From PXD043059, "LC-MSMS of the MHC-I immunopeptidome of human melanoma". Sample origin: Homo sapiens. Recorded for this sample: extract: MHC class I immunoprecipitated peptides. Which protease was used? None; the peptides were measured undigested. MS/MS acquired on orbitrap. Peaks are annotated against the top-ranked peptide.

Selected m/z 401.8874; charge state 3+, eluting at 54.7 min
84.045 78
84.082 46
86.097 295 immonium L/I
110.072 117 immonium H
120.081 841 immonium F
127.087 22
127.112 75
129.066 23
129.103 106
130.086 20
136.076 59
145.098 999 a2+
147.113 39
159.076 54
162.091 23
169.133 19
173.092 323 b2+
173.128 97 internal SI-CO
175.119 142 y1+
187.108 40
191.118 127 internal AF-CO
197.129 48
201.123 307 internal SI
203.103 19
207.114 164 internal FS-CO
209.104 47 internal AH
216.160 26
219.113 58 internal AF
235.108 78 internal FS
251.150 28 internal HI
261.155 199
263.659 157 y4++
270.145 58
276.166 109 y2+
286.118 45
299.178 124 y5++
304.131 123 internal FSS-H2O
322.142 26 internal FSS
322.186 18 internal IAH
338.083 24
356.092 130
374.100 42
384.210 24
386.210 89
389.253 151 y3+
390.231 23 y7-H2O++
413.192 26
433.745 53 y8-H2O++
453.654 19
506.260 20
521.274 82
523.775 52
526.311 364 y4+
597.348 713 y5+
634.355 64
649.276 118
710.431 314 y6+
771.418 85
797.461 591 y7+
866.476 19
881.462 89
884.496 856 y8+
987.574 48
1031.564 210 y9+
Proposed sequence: TAFSSIAHITR (confident, 99%)
Precursor error: -0.3 ppm
Matched intensity: 79%
Backbone bonds with an ion: 9 of 10
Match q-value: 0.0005
Observed mass: 1202.640 Da